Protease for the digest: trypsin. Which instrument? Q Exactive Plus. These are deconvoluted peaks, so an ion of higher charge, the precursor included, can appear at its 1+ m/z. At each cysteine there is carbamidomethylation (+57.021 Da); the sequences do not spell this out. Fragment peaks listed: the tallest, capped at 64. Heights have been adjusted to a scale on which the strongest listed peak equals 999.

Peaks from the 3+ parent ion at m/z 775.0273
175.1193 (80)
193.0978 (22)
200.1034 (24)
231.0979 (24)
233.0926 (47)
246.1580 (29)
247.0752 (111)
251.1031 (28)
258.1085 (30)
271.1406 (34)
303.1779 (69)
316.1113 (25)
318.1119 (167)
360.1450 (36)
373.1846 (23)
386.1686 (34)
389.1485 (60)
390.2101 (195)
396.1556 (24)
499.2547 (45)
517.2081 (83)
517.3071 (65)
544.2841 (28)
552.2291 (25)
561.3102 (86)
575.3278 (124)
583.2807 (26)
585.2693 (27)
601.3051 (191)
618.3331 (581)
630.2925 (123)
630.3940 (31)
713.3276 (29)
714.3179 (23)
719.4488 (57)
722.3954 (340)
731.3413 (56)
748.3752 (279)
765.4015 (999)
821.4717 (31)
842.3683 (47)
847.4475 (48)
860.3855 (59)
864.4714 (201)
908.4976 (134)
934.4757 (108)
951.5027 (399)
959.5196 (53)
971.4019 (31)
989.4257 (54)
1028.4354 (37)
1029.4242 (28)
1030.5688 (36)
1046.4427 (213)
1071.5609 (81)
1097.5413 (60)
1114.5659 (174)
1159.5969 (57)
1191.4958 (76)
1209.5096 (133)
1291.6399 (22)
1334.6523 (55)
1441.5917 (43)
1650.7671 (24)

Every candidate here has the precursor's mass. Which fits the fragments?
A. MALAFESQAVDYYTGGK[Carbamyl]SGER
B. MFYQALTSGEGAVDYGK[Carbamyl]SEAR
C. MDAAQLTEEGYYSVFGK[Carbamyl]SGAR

Select C (MDAAQLTEEGYYSVFGK[Carbamyl]SGAR). b and y ions matched in the spectrum: 1 for A, 2 for B and 21 for C.

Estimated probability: 90%
Peaks accounted for:
  175.1193 y1
  200.1034 int(AQ)
  231.0979 int(TE)
  233.0926 int(YS-H2O)
  246.1580 y2
  247.0752 b2
  251.1031 int(YS)
  258.1085 int(DAA)
  271.1406 int(AAQ)
  303.1779 y3
  318.1119 b3
  373.1846 y4-NH3
  386.1686 int(DAAQ)
  389.1485 b4
  390.2101 y4
  517.2081 b5
  544.2841 y5-NH3
  561.3102 y5
  601.3051 y6-NH3
  618.3331 y6
  630.2925 b6
  713.3276 b7-H2O
  714.3179 b7-NH3
  731.3413 b7
  748.3752 y7-NH3
  765.4015 y7
  842.3683 b8-H2O
  847.4475 y8-NH3
  860.3855 b8
  864.4714 y8
  934.4757 y9-NH3
  951.5027 y9
  989.4257 b9
  1028.4354 b10-H2O
  1029.4242 b10-NH3
  1046.4427 b10
  1097.5413 y10-NH3
  1114.5659 y10
  1191.4958 b11-H2O
  1209.5096 b11
  1334.6523 y12
  1441.5917 b13-H2O